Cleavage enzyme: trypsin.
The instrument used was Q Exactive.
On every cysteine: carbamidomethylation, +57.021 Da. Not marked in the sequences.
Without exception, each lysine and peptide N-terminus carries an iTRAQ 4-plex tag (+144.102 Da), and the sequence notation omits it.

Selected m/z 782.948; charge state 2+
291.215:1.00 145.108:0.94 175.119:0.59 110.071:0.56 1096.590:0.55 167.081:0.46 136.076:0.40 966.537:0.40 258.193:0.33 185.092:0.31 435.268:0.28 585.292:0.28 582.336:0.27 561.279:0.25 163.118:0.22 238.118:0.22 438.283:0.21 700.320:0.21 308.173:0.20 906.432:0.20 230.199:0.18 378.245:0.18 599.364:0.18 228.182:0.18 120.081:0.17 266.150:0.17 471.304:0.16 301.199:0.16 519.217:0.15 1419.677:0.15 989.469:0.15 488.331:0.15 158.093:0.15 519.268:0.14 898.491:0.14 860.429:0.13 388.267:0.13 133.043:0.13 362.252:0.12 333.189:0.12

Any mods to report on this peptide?
Modifications to report: none.

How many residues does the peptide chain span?
A total of 12 residues.

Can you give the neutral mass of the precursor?
Mass (neutral) 1563.881 Da, computed as (m/z − 1.00728) × 2.

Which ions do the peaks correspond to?
imm. F = 120.08 | tag ion = 145.11 | a1 = 230.20 | b1 = 258.19 | y1 = 291.22 | y2 = 378.25 | y3 = 435.27 | b3 = 471.30 | y4 = 582.34 | b4 = 599.36 | y8 = 966.54

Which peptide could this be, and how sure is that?
IVNQPSSLFGSK, probability 99%

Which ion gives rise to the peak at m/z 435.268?
The ion observed at m/z 435.268 is y3. It represents the last 3 residues (GSK), charge 1+.

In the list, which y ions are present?
y1, y2, y3, y4 and y8.

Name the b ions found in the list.
b1, b3 and b4.

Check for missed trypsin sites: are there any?
Zero missed sites.